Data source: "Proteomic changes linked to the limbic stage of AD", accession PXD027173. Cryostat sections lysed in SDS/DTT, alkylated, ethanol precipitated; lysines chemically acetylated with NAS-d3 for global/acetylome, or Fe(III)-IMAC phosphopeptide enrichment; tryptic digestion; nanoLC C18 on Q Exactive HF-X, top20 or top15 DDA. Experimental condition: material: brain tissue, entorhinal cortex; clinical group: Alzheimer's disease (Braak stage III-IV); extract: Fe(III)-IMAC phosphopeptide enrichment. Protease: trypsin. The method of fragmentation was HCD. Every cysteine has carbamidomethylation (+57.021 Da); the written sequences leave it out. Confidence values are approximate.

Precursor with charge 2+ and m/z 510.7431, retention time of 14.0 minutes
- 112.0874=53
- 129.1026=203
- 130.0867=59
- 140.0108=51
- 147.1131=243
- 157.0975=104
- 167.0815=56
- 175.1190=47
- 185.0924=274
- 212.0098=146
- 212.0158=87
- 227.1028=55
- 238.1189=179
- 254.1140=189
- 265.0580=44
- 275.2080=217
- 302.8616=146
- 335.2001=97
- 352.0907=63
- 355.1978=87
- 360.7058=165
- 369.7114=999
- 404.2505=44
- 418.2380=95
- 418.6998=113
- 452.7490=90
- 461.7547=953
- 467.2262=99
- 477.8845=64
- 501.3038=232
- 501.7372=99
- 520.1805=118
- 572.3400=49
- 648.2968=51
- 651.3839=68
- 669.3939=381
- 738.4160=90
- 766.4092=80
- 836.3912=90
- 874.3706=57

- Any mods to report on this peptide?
  Yes. What should be reported: phosphorylation on S3.

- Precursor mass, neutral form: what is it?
  1019.472 Da, the result of (m/z minus 1.00728) times 2.

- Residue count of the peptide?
  Residues: 9.

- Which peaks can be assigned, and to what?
  147.11 y1 +K; 275.21 y2 +K; 404.25 y3 +E; 501.30 y4 +P; 572.34 y5 +A; 669.39 y6 +P; 335.20 y6²⁺; 836.39 y7 +S[Phospho]; 418.70 y7²⁺; 467.23 y8²⁺ +P; 185.09 b2 +SP; 352.09 b3 +S[Phospho]; 520.18 b5 +PA; 874.37 b8 +PEK; 129.10 y1-H2O; 130.09 y1-NH3; 651.38 y6-H2O; 738.42 y7-H3PO4; 369.71 y7-H3PO4²⁺; 418.24 y8-H3PO4²⁺; 167.08 b2-H2O; 254.11 b3-H3PO4; 648.30 b7-H3PO4; 157.10 a2; 461.75 precursor-H3PO4²⁺; 501.74 precursor-H2O²⁺; 227.10 int PE; 265.06 int PS[Phospho]; 355.20 int PEK

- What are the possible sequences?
  1) SPS[Phospho]PAPEKK: 99%

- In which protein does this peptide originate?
  Serine/arginine repetitive matrix protein 1 (SRRM1, Q8IYB3), residues 209 to 217.

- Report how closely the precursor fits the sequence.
  Referenced to the computed m/z of 510.7417, the error is +2.7 ppm.

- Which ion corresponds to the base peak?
  m/z 369.7114 is assigned as y7-H3PO4²⁺, that is, the last 7 residues (SPAPEKK), charge 2+ after loss of phosphoric acid.